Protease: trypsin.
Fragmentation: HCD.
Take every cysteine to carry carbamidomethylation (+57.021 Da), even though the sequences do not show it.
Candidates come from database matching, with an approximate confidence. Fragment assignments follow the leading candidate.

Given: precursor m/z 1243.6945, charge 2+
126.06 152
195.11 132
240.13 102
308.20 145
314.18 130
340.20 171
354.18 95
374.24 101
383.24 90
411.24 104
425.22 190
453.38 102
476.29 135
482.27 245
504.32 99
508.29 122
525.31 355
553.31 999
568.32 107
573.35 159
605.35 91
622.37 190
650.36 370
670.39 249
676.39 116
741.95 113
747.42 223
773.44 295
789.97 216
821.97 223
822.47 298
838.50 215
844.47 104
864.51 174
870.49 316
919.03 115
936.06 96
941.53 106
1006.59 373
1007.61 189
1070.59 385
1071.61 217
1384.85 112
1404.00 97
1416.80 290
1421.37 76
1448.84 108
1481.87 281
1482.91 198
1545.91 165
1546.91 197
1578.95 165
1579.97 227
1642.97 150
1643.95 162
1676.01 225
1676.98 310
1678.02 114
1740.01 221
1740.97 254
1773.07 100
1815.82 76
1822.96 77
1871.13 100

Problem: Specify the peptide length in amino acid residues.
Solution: Number of residues: 25.

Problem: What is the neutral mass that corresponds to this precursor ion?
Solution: It comes to 2485.374 Da, via (m/z − 1.00728) × 2.

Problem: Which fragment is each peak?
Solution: {"internal-APA": 240.13, "internal-PPL": 308.20, "b4+": 314.18, "y3+": 374.24, "a5+": 383.24, "b5+": 411.24, "internal-PPPLA": 476.29, "b6+": 482.27, "a7+": 525.31, "b7+": 553.31, "b13++": 568.32, "internal-PPPPLA": 573.35, "a8+": 622.37, "b8+": 650.36, "y12++": 676.39, "b9+": 747.42, "y14++": 773.44, "y15-CH4SO++": 789.97, "y15++": 821.97, "b10+": 844.47, "y16++": 870.49, "b20++": 919.03, "b11+": 941.53, "y9-CH4SO+": 1006.59, "y9+": 1070.59, "b16+": 1416.80, "y13+": 1448.84, "y14-CH4SO+": 1481.87}

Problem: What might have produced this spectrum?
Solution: {"KGGAPAAPPPPPPPLAPPLIM[Oxidation]ENLK": 0.99}

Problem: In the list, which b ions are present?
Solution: b4, b5, b6, b7, b8, b9, b10, b11, b13, b16 and b20.